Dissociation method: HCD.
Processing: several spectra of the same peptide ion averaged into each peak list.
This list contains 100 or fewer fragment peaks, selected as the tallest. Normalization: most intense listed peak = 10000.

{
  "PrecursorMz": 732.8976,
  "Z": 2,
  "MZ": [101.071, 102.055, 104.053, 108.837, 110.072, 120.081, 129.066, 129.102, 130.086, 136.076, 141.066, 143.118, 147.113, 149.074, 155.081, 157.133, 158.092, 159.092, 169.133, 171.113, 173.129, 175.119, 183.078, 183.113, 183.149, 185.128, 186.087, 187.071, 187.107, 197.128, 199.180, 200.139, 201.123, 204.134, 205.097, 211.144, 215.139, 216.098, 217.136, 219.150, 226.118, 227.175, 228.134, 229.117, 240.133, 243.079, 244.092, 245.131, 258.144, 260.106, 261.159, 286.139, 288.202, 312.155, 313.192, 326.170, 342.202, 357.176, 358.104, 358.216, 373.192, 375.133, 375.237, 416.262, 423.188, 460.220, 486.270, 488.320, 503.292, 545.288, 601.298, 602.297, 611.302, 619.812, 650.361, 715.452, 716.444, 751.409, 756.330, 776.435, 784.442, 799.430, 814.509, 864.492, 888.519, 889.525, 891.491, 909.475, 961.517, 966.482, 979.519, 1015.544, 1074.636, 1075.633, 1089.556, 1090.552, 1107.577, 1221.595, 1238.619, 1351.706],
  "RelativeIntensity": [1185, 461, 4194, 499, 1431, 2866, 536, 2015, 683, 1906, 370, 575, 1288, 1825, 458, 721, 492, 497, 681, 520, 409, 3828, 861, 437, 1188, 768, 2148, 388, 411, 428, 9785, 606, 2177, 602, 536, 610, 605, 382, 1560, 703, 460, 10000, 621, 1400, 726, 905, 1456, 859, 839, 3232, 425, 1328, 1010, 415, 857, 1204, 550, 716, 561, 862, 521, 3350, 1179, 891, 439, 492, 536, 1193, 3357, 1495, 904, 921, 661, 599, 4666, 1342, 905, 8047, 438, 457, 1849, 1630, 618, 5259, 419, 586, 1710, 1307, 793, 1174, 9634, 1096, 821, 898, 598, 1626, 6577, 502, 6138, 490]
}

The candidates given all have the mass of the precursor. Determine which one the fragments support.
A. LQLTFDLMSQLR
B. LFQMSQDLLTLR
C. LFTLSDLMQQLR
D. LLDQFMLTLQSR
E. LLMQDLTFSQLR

Choose E, LLMQDLTFSQLR. Counting the matched b and y ions gives 5 for A, 4 for B, 5 for C, 7 for D and 16 for E.

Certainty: 99%
Fragment ions: 101.07 imm Q; 104.05 imm M; 120.08 imm F; 158.09 y1-NH3; 175.12 y1; 197.13 int(LT-H2O); 199.18 a2; 201.12 int(DL-CO); 215.14 int(LT); 216.10 int(SQ); 217.14 int(LM-CO); 227.18 b2; 229.12 int(DL); 244.09 int(QD); 245.13 int(LM); 260.11 int(MQ); 288.20 y2; 357.18 int(QDL); 358.22 b3; 373.19 int(LMQ); 375.13 int(MQD); 416.26 y3; 486.27 b4; 503.29 y4; 545.29 y9-H2O^2; 601.30 b5; 611.30 y10-NH3^2; 619.81 y10^2; 650.36 y5; 751.41 y6; 864.49 y7; 961.52 y8-H2O; 979.52 y8; 1090.55 y9-NH3; 1107.58 y9; 1221.60 y10-NH3; 1238.62 y10; 1351.71 y11